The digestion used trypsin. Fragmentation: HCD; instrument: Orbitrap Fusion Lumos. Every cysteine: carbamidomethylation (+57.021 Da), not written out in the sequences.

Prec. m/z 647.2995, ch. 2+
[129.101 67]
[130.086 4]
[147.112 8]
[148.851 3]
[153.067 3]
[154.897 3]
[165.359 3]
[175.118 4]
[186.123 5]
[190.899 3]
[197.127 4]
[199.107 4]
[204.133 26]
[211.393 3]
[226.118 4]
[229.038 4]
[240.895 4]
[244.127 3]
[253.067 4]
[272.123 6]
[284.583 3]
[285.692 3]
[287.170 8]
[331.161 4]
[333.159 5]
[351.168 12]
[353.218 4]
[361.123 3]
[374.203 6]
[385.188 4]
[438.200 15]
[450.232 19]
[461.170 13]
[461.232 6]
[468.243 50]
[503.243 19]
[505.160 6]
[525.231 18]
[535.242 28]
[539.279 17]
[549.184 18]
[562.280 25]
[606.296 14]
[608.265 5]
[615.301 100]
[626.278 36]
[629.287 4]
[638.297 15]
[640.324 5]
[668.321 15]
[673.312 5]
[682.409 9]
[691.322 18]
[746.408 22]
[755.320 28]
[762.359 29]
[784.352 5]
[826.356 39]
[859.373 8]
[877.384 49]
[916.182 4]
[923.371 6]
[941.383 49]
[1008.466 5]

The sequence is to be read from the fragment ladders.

Precursor m/z 647.2995, charge 2+, neutral mass 1292.584 Da.

From the C-terminus, the y series, with water plus one proton (19.018) as its origin:
y1 147.112: +128.094 = K
y2 204.133: +57.021 = G
y3 351.168: +147.035 = M(+15.99)
y4 438.200: +87.032 = S
y5 525.231: +87.031 = S
y6 626.278: +101.047 = T
y7 755.320: +129.042 = E
y8 826.356: +71.036 = A
y9 941.383: +115.027 = D
Whole peptide (MH+) minus the last y ion: 352.21 = a stretch that the mass alone does not identify

b ladder as read from the N-terminus, with a proton (1.007) as the base:
b(n) 353.218: +352.211 = a stretch that the mass alone does not identify
b(n) 468.243: +115.025 = D
b(n) 539.279: +71.036 = A
b(n) 668.321: +129.042 = E

Partial sequence: (352.211 Da)DAETSSM[Oxidation]GK.

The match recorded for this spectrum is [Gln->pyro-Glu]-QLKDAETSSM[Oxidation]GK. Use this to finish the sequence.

Gap 352.211 -> [Gln->pyro-Glu]-QLK (352.211)
Peptide mass: 1292.592 Da (calculated).

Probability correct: 99%
Matched peaks:
m/z 129.101: y1-H2O
m/z 130.086: y1-NH3
m/z 147.112: y1
m/z 186.123: y2-H2O
m/z 197.127: a2
m/z 204.133: y2
m/z 244.127: internal KD
m/z 287.170: y3-CH4SO
m/z 333.159: y3-H2O
m/z 351.168: y3
m/z 353.218: b3
m/z 374.203: y4-CH4SO
m/z 385.188: b7++
m/z 438.200: y4
m/z 450.232: b4-H2O
m/z 461.232: y5-CH4SO
m/z 468.243: b4
m/z 503.243: y10-CH4SO++
m/z 525.231: y5
m/z 535.242: y10++
m/z 539.279: b5
m/z 562.280: y6-CH4SO
m/z 608.265: y6-H2O
m/z 615.301: parent-CH4SO++
m/z 626.278: y6
m/z 638.297: parent-H2O++
m/z 640.324: a6
m/z 668.321: b6
m/z 691.322: y7-CH4SO
m/z 755.320: y7
m/z 762.359: y8-CH4SO
m/z 826.356: y8
m/z 877.384: y9-CH4SO
m/z 923.371: y9-H2O
m/z 941.383: y9